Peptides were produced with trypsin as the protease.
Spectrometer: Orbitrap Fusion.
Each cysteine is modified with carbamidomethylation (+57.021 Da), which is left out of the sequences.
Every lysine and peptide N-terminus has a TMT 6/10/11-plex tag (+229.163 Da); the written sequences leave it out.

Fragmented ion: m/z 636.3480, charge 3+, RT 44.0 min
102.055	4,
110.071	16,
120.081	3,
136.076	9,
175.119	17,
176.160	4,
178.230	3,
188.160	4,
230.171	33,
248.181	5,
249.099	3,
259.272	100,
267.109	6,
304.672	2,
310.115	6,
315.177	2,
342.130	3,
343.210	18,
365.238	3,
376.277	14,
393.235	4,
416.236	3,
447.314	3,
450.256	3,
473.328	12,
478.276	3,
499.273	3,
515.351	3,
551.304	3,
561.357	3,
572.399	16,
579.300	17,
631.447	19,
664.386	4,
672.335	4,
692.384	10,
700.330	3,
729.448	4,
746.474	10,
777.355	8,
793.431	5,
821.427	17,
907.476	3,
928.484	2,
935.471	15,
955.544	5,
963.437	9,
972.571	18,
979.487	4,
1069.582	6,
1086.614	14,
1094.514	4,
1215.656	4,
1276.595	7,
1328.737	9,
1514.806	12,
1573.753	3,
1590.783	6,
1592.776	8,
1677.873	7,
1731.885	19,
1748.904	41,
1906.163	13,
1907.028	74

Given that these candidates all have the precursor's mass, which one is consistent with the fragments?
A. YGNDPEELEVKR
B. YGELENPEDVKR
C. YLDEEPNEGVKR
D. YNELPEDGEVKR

Option: B; peptide: YGELENPEDVKR. Matched b and y ions by option: 6 for A, 15 for B, 5 for C and 5 for D.

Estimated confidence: very strong, 99%
Annotation: 175.119 is y1 +R | 631.447 is y3 +VK | 746.474 is y4 +D | 972.571 is y6 +PE | 1086.614 is y7 +N | 1215.656 is y8 +E | 1328.737 is y9 +L | 1514.806 is y11 +GE | 393.235 is b1 +Y | 450.256 is b2 +G | 579.300 is b3 +E | 692.384 is b4 +L | 821.427 is b5 +E | 935.471 is b6 +N | 1276.595 is b9 +PED | 515.351 is y2-17 | 729.448 is y4-17 | 955.544 is y6-17 | 478.276 is y6-17^2 | 1069.582 is y7-17 | 365.238 is a1 | 551.304 is a3 | 664.386 is a4 | 793.431 is a5 | 907.476 is a6 | 1907.028 is p | 342.130 is PED internal | 102.055 is imm E | 136.076 is imm Y | 230.171 is intact tag